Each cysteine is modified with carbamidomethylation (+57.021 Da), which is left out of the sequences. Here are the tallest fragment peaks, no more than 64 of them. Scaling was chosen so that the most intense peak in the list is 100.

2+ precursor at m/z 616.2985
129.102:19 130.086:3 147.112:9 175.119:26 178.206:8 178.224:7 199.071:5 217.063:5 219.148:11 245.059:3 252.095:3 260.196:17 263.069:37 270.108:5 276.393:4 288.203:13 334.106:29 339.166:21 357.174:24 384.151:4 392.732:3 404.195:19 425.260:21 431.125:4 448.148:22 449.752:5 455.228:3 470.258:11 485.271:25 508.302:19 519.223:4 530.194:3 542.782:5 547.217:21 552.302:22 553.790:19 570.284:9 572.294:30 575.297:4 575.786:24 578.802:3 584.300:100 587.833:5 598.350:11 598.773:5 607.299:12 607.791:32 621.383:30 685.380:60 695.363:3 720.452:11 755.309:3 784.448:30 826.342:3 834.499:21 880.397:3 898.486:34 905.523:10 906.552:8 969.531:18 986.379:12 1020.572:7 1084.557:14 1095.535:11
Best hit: M[Oxidation]DANVLM[Oxidation]HLR [almost certain]
Molecular formula: C50H86N16O16S2
Theoretical neutral mass: 1230.5849 Da
Share of listed intensity explained: 68%
Bond coverage: 9 of 9
Neutral mass: 1230.582 Da
Residues whose order the peaks leave open: none
Matched peaks: 175.119 y(1); 199.071 b(2)-CH4SO; 245.059 b(2)-H2O; 263.069 b(2); 270.108 b(3)-CH4SO; 288.203 y(2); 334.106 b(3); 384.151 b(4)-CH4SO; 392.732 y(6)²⁺; 425.260 y(3); 431.125 b(4)-NH3; 448.148 b(4); 449.752 y(7)²⁺; 485.271 y(8)²⁺; 508.302 y(4)-CH4SO; 519.223 a(5); 530.194 b(5)-NH3; 542.782 y(9)²⁺; 547.217 b(5); 572.294 y(4); 584.300 precursor-CH4SO²⁺; 607.299 precursor-H2O²⁺; 607.791 precursor-NH3²⁺; 621.383 y(5)-CH4SO; 685.380 y(5); 720.452 y(6)-CH4SO; 784.448 y(6); 834.499 y(7)-CH4SO; 880.397 b(8)-CH4SO; 898.486 y(7); 905.523 y(8)-CH4SO; 969.531 y(8); 1084.557 y(9)

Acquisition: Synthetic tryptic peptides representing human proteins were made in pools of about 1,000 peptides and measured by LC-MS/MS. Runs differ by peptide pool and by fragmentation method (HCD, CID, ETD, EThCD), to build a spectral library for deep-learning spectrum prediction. Tandem mass spectra were obtained on Orbitrap Fusion ETD by means of HCD fragmentation. Source: synthetic peptides.